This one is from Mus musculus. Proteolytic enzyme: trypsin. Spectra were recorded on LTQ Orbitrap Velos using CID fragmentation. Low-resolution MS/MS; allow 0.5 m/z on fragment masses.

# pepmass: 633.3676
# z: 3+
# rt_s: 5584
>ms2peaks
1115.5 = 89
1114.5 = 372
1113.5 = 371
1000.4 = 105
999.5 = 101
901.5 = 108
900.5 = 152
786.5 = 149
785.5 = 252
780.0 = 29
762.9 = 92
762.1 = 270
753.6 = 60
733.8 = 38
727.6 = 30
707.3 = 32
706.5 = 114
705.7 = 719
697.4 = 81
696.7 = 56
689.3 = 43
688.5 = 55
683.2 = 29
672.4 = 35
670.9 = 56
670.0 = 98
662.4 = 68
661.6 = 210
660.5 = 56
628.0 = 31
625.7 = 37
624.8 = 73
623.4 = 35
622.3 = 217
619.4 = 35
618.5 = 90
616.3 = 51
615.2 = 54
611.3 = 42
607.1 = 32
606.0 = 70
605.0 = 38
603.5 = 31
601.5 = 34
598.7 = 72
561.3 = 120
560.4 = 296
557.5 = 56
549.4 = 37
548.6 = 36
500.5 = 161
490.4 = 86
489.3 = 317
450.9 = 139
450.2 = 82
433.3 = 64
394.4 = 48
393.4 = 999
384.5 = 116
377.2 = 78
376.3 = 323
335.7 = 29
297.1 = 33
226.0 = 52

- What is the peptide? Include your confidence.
  [+229.1629]-TC[+125.0477]ILDVNPQALK[+229.1629]
P(correct): 0.99

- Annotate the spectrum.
  y5 2+ or b4 2+ = 393.4; b10 2+ = 705.7; b7 or y8 = 1113.5; y1 = 376.3; y2 = 489.3; y3 = 560.4; b11 2+ = 762.1; y5 = 785.5; b6 2+ = 500.5; b5 = 900.5; y5 M+1 = 786.5; y3 M+1 = 561.3; b5 M+1 = 901.5; b6 = 999.5; b9 2+ = 670.0; y2 M+1 = 490.4; y6 2+ = 450.2; y1 M+1 = 377.2; y4 = 688.5; b3 = 672.4

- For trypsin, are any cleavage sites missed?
  There are none.

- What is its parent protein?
  Protein PALS2 (Pals2, Q9JLB0), residues 444 to 455.

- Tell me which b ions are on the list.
  b3, b5, b6, b9, b10 and b11.

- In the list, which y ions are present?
  y1, y2, y3, y4, y5 and y6.